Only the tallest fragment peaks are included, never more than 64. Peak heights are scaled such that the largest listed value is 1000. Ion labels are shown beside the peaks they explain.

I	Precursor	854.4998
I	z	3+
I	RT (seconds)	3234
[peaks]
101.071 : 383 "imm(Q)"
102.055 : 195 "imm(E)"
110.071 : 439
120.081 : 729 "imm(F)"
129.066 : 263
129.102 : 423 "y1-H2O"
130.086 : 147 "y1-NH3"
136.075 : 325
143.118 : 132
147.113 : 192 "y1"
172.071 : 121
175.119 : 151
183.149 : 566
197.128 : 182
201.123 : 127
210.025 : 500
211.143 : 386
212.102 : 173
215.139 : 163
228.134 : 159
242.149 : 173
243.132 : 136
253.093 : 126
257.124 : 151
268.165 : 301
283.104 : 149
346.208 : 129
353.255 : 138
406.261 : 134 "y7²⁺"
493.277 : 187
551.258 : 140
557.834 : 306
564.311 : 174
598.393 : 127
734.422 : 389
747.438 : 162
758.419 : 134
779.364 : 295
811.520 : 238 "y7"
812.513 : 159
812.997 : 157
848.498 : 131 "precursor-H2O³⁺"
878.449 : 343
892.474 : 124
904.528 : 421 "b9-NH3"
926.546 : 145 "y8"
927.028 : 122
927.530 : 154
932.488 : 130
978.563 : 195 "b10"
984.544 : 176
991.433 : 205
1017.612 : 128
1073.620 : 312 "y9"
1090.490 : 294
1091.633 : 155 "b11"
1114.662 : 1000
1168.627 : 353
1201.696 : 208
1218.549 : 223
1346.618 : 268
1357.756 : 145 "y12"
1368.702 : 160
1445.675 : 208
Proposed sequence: KPLSVELGPGILGNIFDGIQRPLK
Conf.: 90%
Mods: none; Molecular formula: C118H197N31O32; Monoisotopic mass: 2560.4741 Da; Precursor mass error: +1.4 ppm; Intensity explained: 26%; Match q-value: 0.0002; Order not shown by the fragments: K1-G10, G13-I15, G18-L23

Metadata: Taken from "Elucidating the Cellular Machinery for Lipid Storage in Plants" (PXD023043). Organism of origin: Nicotiana benthamiana. Sample details: material: leaf GFP affinity capture eluate; extract: GFP-Trap pull-down, in-gel trypsin digest. The enzyme used for digestion was trypsin. Mass spectrometer used: Q Exactive.